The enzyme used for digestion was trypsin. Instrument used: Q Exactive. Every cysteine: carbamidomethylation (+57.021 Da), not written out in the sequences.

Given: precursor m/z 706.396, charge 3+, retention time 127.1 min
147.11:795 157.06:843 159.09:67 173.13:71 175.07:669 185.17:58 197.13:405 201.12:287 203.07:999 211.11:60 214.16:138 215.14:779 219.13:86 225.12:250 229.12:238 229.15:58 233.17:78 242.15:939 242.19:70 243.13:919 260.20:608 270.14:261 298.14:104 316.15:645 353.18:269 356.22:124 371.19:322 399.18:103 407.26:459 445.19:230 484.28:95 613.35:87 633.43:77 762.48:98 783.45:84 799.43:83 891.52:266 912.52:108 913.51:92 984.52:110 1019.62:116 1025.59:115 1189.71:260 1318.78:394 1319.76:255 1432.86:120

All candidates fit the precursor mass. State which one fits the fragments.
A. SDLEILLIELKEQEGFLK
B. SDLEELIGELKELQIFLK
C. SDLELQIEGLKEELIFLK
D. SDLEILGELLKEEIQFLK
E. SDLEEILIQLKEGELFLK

C fits best. b and y ions matched to peaks: 6 for A, 7 for B, 13 for C, 6 for D and 7 for E.

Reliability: near certain
Ions assigned:
y1: 147.11
y2: 260.20
y3: 407.26
y5: 633.43
y6: 762.48
y7: 891.52
y8: 1019.62
y10: 1189.71
y11: 1318.78
b2: 203.07
b3: 316.15
b4: 445.19
b7: 799.43
y2-H2O: 242.19
b3-H2O: 298.14
a2: 175.07
internal DL-CO: 201.12
internal LQ-CO: 214.16
internal LE-CO: 215.14
internal LE-H2O: 225.12
internal DL: 229.12
internal LQ: 242.15
internal LE: 243.13
internal ELQ-H2O: 353.18
internal LEL: 356.22
internal ELQ: 371.19
internal LELQ: 484.28